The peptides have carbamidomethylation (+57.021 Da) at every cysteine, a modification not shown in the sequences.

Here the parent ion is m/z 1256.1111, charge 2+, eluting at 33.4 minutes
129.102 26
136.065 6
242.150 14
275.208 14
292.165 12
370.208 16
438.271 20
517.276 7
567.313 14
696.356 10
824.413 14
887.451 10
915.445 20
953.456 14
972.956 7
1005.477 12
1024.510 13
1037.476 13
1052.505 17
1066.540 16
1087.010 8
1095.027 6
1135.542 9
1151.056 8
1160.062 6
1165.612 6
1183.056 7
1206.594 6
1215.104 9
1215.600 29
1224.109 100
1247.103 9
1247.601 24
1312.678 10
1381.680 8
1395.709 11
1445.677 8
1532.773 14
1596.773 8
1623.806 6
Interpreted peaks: y(1)-H2O = 129.102 | b(2) = 242.150 | y(2) = 275.208 | YK internal = 292.165 | b(3) = 370.208 | y(3) = 438.271 | b(4) = 517.276 | y(4) = 567.313 | y(5) = 696.356 | y(6) = 824.413 | a(7) = 887.451 | b(7) = 915.445 | y(7) = 953.456 | b(15)++ = 972.956 | a(8) = 1024.510 | b(16)++ = 1037.476 | b(8) = 1052.505 | y(8) = 1066.540 | y(17)++ = 1135.542 | y(9) = 1165.612 | b(18)++ = 1183.056 | parent-CH4SO++ = 1224.109 | parent-H2O++ = 1247.103 | parent-NH3++ = 1247.601 | y(10) = 1312.678 | b(11)-CH4SO = 1381.680 | y(11)-CH4SO = 1395.709 | b(11) = 1445.677 | y(12)-CH4SO = 1532.773 | y(12) = 1596.773 | b(13)-CH4SO = 1623.806
Match: LQQFFNHHM[Oxidation]FVLEQEEYKK
Probability correct: 99%
Mods: oxidation on M9 | Elemental formula: C116H167N29O32S | Monoisotopic mass: 2510.2053 Da | Backbone bonds with an ion: 15 of 18 | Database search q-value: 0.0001

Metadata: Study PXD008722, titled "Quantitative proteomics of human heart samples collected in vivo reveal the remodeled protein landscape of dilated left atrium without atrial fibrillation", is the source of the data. Derived from Homo sapiens. Conditions of this sample: material: right atrium biopsy; clinical group: mitral valve regurgitation; fraction: 5. Digestion protease: trypsin. Acquired on Q Exactive with HCD.